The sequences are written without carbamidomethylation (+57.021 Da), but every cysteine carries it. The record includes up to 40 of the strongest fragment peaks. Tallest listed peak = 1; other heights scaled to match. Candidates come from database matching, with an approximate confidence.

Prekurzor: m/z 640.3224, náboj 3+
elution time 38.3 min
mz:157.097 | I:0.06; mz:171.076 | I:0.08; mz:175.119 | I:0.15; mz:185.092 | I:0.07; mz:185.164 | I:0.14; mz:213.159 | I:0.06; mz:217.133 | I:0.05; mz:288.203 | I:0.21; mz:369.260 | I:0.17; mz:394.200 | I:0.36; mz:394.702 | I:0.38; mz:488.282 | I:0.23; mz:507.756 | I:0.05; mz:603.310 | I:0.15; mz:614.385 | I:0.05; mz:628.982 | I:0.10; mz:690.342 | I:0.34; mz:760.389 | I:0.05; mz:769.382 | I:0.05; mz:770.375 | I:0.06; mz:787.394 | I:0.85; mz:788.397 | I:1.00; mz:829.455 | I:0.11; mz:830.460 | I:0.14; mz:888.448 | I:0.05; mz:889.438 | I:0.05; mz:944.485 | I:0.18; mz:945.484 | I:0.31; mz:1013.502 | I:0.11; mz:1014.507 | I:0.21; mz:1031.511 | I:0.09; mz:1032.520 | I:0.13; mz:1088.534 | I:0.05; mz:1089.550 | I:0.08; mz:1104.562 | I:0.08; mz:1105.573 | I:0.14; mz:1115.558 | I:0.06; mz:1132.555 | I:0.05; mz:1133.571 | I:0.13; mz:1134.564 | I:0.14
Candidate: LVRPFTDDSTPSDAELR
Assignment confidence: 0.99
Calculated mass: 1917.9432 Da
Cleavages seen: 11 of 16
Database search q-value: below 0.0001
From protein: Bacterial proteasome activator (RAM_01220, A0A9R0U5P0)
Location: 110-126
Organism: Amycolatopsis mediterranei
Observed mass: 1917.945 Da
Residues the ladder does not order: L1-V2, P4-D7, A14-E15
Interpreted peaks: [(157.097, "int PS-CO"), (175.119, "y_1"), (185.092, "int PS"), (185.164, "a_2"), (213.159, "b_2"), (288.203, "y_2"), (369.260, "b_3"), (394.200, "y_7 2+"), (488.282, "y_4"), (603.310, "y_5"), (690.342, "y_6"), (769.382, "y_7-H2O"), (770.375, "y_7-NH3"), (787.394, "y_7"), (829.455, "b_7"), (888.448, "y_8"), (944.485, "b_8"), (1013.502, "b_9-H2O"), (1031.511, "b_9"), (1104.562, "a_10"), (1132.555, "b_10")]

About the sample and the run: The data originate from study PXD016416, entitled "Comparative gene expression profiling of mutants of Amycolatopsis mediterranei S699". Sample source (organism): Amycolatopsis mediterranei S699. The sample: material: cells. Enzymatic digestion was performed using trypsin. The experiment used Q Exactive as its mass spectrometer.